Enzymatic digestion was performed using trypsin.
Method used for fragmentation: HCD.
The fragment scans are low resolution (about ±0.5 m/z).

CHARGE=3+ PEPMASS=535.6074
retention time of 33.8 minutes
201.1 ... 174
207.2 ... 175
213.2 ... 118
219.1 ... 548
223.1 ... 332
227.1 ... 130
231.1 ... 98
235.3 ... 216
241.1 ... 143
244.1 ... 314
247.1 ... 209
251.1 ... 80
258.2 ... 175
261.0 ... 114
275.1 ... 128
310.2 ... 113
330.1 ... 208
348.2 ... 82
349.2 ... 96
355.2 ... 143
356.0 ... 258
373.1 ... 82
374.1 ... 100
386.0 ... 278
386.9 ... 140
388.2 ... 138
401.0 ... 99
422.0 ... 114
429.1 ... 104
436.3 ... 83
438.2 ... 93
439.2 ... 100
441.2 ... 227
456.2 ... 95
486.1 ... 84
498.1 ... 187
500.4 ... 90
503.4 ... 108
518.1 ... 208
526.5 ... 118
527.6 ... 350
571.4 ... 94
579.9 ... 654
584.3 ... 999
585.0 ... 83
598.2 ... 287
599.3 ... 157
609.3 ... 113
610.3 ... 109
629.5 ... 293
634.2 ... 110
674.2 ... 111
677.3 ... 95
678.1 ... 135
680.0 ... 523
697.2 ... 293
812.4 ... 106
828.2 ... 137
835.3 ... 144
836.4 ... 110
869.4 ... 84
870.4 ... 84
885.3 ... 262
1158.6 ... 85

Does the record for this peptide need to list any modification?
Modifications to report: none.

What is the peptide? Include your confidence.
#1 DMTVSAIDRLNQNK (firm)

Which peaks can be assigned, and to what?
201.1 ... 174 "?"
207.2 ... 175 "?"
213.2 ... 118 "?"
219.1 ... 548 "a2"
223.1 ... 332 "?"
227.1 ... 130 "?"
231.1 ... 98 "?"
235.3 ... 216 "?"
241.1 ... 143 "?"
244.1 ... 314 "y2-NH3"
247.1 ... 209 "b2"
251.1 ... 80 "?"
258.2 ... 175 "?"
261.0 ... 114 "y2"
275.1 ... 128 "?"
310.2 ... 113 "?"
330.1 ... 208 "b3-H2O"
348.2 ... 82 "b3"
349.2 ... 96 "?"
355.2 ... 143 "?"
356.0 ... 258 "?"
373.1 ... 82 "?"
374.1 ... 100 "?"
386.0 ... 278 "?"
386.9 ... 140 "?"
388.2 ... 138 "?"
401.0 ... 99 "?"
422.0 ... 114 "?"
429.1 ... 104 "b4-H2O"
436.3 ... 83 "?"
438.2 ... 93 "?"
439.2 ... 100 "?"
441.2 ... 227 "?"
456.2 ... 95 "?"
486.1 ... 84 "?"
498.1 ... 187 "?"
500.4 ... 90 "?"
503.4 ... 108 "y4"
518.1 ... 208 "?"
526.5 ... 118 "?"
527.6 ... 350 "?"
571.4 ... 94 "?"
579.9 ... 654 "y10++"
584.3 ... 999 "?"
585.0 ... 83 "?"
598.2 ... 287 "?"
599.3 ... 157 "?"
609.3 ... 113 "?"
610.3 ... 109 "?"
629.5 ... 293 "y11++"
634.2 ... 110 "?"
674.2 ... 111 "?"
677.3 ... 95 "?"
678.1 ... 135 "?"
680.0 ... 523 "y12++"
697.2 ... 293 "?"
812.4 ... 106 "?"
828.2 ... 137 "?"
835.3 ... 144 "?"
836.4 ... 110 "?"
869.4 ... 84 "?"
870.4 ... 84 "?"
885.3 ... 262 "?"
1158.6 ... 85 "y10"

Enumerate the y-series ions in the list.
y2, y4, y10, y11 and y12.

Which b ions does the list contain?
b2 and b3.